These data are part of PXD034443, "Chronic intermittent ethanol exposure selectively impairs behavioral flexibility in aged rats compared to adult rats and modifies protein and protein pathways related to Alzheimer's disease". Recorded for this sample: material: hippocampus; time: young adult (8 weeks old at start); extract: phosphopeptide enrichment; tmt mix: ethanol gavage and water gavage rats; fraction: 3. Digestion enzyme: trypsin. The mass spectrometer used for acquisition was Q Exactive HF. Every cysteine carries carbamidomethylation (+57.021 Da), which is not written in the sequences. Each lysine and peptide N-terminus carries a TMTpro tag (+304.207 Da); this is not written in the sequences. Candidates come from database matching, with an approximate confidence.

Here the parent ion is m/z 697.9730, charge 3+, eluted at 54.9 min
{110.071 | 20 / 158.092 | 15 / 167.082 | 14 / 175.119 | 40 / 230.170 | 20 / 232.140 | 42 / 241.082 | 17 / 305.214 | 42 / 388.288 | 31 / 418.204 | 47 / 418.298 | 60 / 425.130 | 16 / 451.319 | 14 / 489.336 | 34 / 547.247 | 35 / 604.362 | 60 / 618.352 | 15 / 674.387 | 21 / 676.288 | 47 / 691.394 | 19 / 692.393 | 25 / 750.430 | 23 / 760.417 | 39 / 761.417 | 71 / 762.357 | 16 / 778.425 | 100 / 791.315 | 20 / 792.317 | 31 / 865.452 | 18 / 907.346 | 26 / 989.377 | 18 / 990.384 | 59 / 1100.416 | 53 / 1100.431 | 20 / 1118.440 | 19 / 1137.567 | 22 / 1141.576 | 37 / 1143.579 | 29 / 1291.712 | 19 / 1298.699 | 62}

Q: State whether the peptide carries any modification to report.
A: Yes, it is modified: phosphorylation on T8.

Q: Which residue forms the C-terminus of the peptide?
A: Arginine, symbol R.

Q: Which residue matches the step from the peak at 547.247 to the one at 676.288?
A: It works out to 129.041, which fits glutamate (E) (residue mass 129.043).

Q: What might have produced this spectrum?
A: IADSSVQT(ph)DDEEGEGR (0.95)

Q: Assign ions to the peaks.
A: 158.092 [y1-NH3] | 175.119 [y1] | 232.140 [y2] | 305.214 [whole tag] | 418.204 [y4] | 418.298 [b1] | 489.336 [b2] | 547.247 [y5] | 604.362 [b3] | 676.288 [y6] | 691.394 [b4] | 750.430 [a5] | 760.417 [b5-H2O] | 778.425 [b5] | 791.315 [y7] | 989.377 [y9-H3PO4]

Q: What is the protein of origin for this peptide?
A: Protein bassoon (Bsn, O88778), residues 2574 to 2589.

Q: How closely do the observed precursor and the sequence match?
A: The m/z should be 697.9728 in theory, so the error is +0.3 ppm.

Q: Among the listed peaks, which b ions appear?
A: b1, b2, b3, b4 and b5.

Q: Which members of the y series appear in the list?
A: y1, y2, y4, y5, y6 and y7.